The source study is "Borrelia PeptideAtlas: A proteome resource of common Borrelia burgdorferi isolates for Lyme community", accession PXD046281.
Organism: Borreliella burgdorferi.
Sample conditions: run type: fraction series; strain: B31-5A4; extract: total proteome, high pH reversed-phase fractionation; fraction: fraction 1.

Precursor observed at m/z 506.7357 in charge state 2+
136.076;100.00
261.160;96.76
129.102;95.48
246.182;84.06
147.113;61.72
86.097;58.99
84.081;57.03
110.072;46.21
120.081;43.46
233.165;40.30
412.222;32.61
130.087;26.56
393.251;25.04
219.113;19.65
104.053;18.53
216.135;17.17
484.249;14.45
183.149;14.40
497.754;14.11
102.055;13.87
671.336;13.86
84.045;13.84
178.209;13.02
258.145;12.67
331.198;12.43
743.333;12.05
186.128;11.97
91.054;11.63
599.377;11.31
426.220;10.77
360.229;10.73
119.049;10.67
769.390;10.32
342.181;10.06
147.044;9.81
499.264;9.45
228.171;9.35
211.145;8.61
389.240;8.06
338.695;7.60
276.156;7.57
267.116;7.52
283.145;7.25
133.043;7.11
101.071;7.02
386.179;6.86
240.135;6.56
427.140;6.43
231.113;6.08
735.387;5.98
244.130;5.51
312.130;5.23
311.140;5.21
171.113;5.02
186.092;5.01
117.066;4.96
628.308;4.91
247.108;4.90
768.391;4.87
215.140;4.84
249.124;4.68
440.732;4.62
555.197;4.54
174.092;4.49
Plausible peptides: none found
Precursor neutral mass: 1011.457 Da